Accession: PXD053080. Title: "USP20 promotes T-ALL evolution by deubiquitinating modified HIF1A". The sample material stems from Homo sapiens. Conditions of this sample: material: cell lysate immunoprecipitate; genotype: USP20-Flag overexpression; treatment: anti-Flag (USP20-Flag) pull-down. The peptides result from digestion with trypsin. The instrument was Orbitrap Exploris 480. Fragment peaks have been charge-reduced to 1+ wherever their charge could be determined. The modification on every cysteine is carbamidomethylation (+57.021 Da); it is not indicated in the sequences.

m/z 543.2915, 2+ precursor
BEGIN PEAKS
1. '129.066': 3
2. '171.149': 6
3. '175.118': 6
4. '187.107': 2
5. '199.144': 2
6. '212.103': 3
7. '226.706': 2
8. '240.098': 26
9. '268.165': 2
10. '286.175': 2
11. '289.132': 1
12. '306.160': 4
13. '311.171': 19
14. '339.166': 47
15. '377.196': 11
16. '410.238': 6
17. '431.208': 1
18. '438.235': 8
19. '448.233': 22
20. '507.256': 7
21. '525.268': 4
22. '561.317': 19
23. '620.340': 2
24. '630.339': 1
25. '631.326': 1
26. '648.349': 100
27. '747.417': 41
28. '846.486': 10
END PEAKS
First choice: (pyro)-QQVVSLAAMR
Match confidence: almost certain, 99%
PTMs: cyclisation to pyroglutamate on the N-terminus | Elemental formula: C46H80N14O14S | Precursor error: -1.4 ppm | Bonds covered: 8 of 9 | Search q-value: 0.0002 | Source protein: Ubiquitin carboxyl-terminal hydrolase 20 (USP20, Q9Y2K6) | Order not shown by the fragments: Q1-Q2
Marked peaks: 648.349 is y6 | 339.166 is b3 | 747.417 is y7 | 240.098 is b2 | 448.233 is y4 | 561.317 is y5 | 311.171 is a3 | 377.196 is y3 | 846.486 is y8 | 438.235 is b4 | 507.256 is b5-18 | 410.238 is a4 | 171.149 is internal VV-28 | 175.118 is y1 | 306.160 is y2 | 525.268 is b5 | 212.103 is a2 | 187.107 is internal VS | 199.144 is internal VV | 620.340 is b6-18 | 268.165 is internal VVS-18 | 286.175 is internal VVS | 431.208 is y4-17 | 630.339 is y6-18 | 289.132 is y2-17 | 631.326 is y6-17